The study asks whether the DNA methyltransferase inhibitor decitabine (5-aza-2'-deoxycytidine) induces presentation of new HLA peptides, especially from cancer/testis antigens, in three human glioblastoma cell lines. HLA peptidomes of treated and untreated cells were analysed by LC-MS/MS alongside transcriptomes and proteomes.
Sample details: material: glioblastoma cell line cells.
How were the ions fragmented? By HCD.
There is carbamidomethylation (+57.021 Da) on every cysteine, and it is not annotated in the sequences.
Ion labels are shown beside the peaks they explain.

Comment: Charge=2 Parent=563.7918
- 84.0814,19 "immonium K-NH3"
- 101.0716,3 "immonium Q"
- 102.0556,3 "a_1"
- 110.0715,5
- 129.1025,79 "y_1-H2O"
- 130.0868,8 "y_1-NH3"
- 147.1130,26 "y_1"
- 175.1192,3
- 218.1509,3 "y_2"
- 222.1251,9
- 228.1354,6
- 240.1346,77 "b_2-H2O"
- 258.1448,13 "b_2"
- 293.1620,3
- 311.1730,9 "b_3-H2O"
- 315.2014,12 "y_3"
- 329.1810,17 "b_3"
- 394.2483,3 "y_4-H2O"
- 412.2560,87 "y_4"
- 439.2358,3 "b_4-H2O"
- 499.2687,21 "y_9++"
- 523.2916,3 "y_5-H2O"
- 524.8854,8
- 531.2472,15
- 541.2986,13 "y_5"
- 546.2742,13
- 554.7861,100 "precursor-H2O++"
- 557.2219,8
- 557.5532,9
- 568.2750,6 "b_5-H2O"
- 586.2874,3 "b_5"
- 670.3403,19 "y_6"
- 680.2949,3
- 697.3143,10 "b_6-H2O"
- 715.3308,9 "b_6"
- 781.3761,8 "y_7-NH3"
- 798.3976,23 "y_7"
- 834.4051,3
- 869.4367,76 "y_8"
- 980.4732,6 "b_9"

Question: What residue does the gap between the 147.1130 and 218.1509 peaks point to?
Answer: Between the peaks lies a gap of 71.0379, matching alanine (A), for which the residue mass is 71.0371.

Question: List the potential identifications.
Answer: EKAQEEPPAK (confident)

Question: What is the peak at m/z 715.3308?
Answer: m/z 715.3308 is identified as b_6, representing the first 6 residues (EKAQEE), charge 1+.

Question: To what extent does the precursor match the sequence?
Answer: Calc. m/z 563.7906, error +2.2 ppm.